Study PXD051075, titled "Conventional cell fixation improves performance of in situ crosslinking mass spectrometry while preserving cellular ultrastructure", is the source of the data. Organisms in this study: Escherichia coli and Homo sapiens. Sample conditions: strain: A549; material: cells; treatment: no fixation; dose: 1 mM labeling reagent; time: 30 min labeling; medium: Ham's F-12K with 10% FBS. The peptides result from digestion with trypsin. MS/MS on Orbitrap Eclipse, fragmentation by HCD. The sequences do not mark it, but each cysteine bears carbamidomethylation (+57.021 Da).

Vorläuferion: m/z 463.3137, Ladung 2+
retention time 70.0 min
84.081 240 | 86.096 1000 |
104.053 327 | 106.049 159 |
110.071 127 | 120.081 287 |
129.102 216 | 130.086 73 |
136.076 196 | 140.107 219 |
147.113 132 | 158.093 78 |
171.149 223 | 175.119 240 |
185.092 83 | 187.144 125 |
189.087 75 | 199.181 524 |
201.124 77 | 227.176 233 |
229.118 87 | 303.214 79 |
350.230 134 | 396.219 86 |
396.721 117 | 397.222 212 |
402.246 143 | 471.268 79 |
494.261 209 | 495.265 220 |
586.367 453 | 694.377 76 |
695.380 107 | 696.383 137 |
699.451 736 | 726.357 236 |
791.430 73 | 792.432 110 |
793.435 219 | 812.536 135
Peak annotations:
175.119: y1 +R
402.246: y3 +QV
586.367: y4 +K[Propionyl]
699.451: y5 +I
350.230: y5^2
812.536: y6 +L
227.176: b2 +LL
158.093: y1-17
199.181: a2
86.096: Imm-L/I
Shortlist:
  LLIK[Propionyl]QVR | fairly high, 90%
Mods: propionylation on K4 | Formula: C43H80N12O10 | Precursor mass error: +0.9 ppm | Bonds covered: 5 of 6 | From protein: Myosin-10 (MYH10, P35580) | Residues: 1593-1599 | Organism: Homo sapiens | Precursor neutral mass: 924.613 Da | Order not fixed by the main ion series: Q5-V6